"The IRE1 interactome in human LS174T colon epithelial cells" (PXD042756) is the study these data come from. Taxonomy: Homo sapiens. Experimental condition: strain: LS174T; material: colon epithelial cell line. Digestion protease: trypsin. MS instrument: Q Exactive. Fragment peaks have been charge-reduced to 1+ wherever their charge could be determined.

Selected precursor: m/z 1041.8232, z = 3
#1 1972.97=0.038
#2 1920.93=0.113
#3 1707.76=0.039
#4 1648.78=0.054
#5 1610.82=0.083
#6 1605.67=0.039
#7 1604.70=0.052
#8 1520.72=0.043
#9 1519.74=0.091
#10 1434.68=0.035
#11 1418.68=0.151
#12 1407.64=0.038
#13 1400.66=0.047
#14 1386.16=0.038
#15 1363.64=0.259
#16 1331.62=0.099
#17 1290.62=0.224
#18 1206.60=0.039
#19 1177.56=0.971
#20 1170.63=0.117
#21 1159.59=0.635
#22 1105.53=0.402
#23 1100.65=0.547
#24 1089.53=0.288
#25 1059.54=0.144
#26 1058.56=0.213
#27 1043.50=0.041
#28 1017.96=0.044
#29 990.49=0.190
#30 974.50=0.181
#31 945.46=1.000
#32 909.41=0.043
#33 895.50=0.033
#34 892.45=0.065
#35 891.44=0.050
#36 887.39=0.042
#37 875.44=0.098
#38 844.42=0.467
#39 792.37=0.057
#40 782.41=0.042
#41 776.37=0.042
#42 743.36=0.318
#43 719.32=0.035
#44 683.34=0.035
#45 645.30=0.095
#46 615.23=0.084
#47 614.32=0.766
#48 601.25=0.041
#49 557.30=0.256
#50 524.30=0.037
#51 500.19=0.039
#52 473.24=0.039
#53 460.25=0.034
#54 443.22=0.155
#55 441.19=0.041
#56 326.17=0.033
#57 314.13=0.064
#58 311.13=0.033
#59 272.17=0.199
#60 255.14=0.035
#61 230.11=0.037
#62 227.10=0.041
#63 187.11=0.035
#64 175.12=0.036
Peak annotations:
- y1, 175.12
- PE internal, 227.10
- TQ internal, 230.11
- y2-NH3, 255.14
- y2, 272.17
- PES internal, 314.13
- VDPE internal, 441.19
- b4, 443.22
- y4, 460.25
- y5, 557.30
- y6, 614.32
- b5, 645.30
- y7, 743.36
- b6, 792.37
- y8, 844.42
- b7, 891.44
- y9, 945.46
- b8, 990.49
- y10, 1058.56
- b9, 1105.53
- y11, 1159.59
- y12, 1290.62
- b11, 1331.62
- b12-H2O, 1400.66
- y14, 1519.74
- b14, 1604.70
- y15, 1648.78
Assignment: KQDAW(+15.99)FVVDPESGETQMTLTTEGPSTPR (very likely)
Mods: oxidation on W5
Backbone bonds with an ion: 20 of 27
Source protein: Serine/threonine-protein kinase/endoribonuclease IRE2 (ERN2, Q76MJ5)
Protein positions: 129-156
Species: Homo sapiens
Observed mass: 3122.448 Da
Residues the ladder does not order: K1-A4, P10-E11, S12-G13, T15-Q16, S25-T26